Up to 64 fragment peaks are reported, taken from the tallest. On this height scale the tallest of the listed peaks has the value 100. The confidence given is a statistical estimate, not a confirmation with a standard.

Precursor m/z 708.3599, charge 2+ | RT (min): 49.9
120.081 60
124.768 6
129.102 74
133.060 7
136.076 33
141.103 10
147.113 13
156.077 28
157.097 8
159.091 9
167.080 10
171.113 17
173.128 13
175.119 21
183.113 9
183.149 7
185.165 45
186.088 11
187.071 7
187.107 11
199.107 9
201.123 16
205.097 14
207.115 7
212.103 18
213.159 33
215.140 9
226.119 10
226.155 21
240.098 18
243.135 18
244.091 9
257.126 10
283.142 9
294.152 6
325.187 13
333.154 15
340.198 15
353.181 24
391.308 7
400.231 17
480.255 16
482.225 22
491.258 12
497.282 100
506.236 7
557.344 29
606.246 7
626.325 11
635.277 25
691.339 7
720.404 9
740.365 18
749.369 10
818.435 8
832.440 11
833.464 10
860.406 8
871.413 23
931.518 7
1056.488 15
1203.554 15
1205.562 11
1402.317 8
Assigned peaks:
175.12,y1 +R
400.23,y4 +PGA
497.28,y5 +P
626.33,y6 +E
740.37,y7 +N
871.41,y8 +M
1056.49,y10 +GQ
1203.55,y11 +F
213.16,b2 +LV
480.26,y5-NH3
185.17,a2
226.12,internal PGA
333.15,internal FGQ
120.08,immonium F
Sequence: LVFGQMNEPPGAR - 99%
Formula: C62H98N18O18S | Monoisotopic mass: 1414.7027 Da | Precursor error: +1.8 ppm | Explained intensity: 37% | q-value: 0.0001 | Precursor neutral mass: 1414.705 Da | Cleavage: one end was not made by the enzyme

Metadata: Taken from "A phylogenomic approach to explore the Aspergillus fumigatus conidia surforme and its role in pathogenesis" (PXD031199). Experimental condition: material: conidial surface peptides (trypsin shaving); medium: potato dextrose agar. Digest: trypsin. MS/MS acquired on Q Exactive HF.